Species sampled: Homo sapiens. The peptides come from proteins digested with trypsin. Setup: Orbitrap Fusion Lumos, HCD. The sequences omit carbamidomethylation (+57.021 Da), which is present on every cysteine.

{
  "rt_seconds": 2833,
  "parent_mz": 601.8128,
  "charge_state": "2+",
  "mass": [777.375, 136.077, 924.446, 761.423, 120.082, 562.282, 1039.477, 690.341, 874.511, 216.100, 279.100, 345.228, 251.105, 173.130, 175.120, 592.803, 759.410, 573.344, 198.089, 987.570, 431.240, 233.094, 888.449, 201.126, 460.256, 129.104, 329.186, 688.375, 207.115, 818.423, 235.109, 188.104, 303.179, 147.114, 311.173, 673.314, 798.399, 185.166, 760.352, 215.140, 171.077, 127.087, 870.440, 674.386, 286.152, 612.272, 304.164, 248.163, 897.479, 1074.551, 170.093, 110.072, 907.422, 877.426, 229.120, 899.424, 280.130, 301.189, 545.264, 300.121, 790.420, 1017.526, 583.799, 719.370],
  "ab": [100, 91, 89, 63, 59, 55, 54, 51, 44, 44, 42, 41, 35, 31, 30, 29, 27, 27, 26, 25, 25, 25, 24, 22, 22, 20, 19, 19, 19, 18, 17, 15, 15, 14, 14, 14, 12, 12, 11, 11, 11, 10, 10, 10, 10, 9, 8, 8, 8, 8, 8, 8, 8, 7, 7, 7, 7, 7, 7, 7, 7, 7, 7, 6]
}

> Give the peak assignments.
| m/z | ion |
|---|---|
| 175.120 | y1 |
| 304.164 | y2 |
| 573.344 | y4 |
| 688.375 | y5 |
| 216.100 | b2 |
| 329.186 | b3 |
| 286.152 | y2-H2O |
| 198.089 | b2-H2O |
| 311.173 | b3-H2O |
| 612.272 | b6-H2O |
| 188.104 | a2 |
| 301.189 | a3 |
| 592.803 | p-H2O²⁺ |

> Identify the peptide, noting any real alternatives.
TNLADDIRER, 0.99

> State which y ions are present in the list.
y1, y2, y4 and y5.

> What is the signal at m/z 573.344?
m/z: 573.344 | Ion: y4 | Description: the last 4 residues (IRER), charge 1+

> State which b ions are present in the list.
b2 and b3.

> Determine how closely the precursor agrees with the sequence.
The calculated m/z equals 601.8098; accordingly, the error equals +4.9 ppm.